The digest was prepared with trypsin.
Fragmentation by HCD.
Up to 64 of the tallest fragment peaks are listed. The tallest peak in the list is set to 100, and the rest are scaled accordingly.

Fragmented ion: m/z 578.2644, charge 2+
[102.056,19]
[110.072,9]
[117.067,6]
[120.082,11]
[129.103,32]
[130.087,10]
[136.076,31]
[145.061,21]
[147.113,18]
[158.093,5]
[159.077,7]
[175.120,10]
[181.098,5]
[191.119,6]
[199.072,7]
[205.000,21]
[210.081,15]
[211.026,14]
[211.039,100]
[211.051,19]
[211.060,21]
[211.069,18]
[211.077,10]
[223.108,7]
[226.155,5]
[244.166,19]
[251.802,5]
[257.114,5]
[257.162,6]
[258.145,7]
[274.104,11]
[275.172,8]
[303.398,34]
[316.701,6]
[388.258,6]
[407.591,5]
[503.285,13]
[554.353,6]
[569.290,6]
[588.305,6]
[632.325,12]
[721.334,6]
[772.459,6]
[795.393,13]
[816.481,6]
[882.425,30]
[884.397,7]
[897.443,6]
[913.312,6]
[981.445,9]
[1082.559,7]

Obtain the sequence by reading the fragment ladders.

With m/z 578.2644 and charge 2+, the precursor has a neutral mass of 1154.514 Da.

With water plus a proton (19.018) as the starting point, the y ladder from the C-terminus reads:
y1 147.113: +128.095 = K
y2 275.172: +128.059 = Q
y3 388.258: +113.086 = L/I
y4 503.285: +115.027 = D
y5 632.325: +129.040 = E
y6 795.393: +163.068 = Y
y7 882.425: +87.032 = S
The gap from the last y ion to the whole peptide (MH+) is 273.10, which corresponds to possibly C(+57.02) + L/I, or S + W (order not shown)

The b ladder begins at 1.007 (a proton) and is read from the N-terminus:
b2 145.061: +144.054 = possibly G + S (order not shown)
b3 274.104: +129.043 = E

Reading, N- to C-terminus: (144.054 Da)ESYEDLQK (unresolved stretches are given as masses). Mass does not tell L from I, so L stands for either.

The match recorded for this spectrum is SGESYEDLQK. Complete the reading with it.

144.054: SG, 144.053 by calculation
Whole peptide: calculated 1154.509 Da, measured 1154.514.

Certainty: 99%
Peak assignments: y1-18 at 129.10, imm. Y at 136.08, y7 at 882.43, b2 at 145.06, imm. E at 102.06, y1 at 147.11, y6 at 795.39, y4 at 503.29, y5 at 632.33, b3 at 274.10, y1-17 at 130.09, y2 at 275.17, y2-17 at 258.15, y2-18 at 257.16, a2 at 117.07, y3 at 388.26